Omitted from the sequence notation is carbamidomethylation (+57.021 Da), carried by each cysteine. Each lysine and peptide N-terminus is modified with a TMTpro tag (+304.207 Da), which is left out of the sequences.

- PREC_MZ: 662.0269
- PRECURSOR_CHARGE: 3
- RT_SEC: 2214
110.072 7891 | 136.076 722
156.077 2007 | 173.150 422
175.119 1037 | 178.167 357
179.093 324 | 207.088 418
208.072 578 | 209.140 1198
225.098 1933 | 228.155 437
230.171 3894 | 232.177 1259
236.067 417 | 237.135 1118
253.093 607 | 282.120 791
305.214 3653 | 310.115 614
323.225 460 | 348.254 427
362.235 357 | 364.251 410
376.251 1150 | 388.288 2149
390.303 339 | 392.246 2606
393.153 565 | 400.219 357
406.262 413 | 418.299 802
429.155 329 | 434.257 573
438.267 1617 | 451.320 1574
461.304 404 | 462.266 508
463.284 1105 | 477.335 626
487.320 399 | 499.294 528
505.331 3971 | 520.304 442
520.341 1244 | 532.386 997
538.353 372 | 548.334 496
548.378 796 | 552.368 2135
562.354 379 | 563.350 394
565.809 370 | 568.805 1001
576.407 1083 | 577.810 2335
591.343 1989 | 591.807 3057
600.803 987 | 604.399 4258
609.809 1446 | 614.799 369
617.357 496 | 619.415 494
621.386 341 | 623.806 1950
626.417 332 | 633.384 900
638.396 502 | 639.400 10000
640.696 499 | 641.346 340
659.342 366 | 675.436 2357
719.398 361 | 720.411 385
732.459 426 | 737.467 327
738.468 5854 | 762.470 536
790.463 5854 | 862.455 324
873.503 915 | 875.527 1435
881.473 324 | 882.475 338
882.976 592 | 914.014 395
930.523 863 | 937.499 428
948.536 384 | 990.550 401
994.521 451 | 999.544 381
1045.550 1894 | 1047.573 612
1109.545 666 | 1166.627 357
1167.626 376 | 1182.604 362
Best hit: SLVADM(+15.99)GN(+0.98)HVSKT
Match confidence: very strong
Calculated mass: 1983.0592 Da
Explained intensity: 60%
Bond coverage: 11 of 12
Neutral mass: 1983.059 Da
Explained peaks: 552.368: y2 | 639.400: y3 | 738.468: y4 | 875.527: y5 | 438.267: y5++ | 990.550: y6 | 1047.573: y7 | 392.246: b1 | 505.331: b2 | 604.399: b3 | 675.436: b4 | 790.463: b5 | 937.499: b6 | 994.521: b7 | 1109.545: b8 | 623.806: b9++ | 621.386: y3-H2O | 487.320: b2-H2O | 873.503: b6-CH4SO | 930.523: b7-CH4SO | 1045.550: b8-CH4SO | 1182.604: b9-CH4SO | 614.799: b9-H2O++ | 364.251: a1 | 477.335: a2 | 576.407: a3 | 762.470: a5 | 640.696: precursor-CH4SO+++ | 209.140: internal HV-CO | 225.098: internal N(+0.98)H-CO | 237.135: internal HV | 253.093: internal N(+0.98)H | 310.115: internal GN(+0.98)H | 520.341: internal SK | 110.072: imm. H | 305.214: whole tag

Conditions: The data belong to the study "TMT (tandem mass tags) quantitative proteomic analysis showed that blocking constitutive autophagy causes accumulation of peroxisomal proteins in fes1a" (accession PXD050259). Organism: Arabidopsis thaliana. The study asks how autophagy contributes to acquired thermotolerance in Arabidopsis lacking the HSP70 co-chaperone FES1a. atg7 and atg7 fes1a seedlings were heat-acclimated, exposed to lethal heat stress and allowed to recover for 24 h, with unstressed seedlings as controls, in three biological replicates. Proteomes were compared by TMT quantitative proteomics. Experimental condition: material: seedlings; medium: MS solid medium. Proteins were digested with trypsin. Data were collected with HCD fragmentation on Q Exactive HF.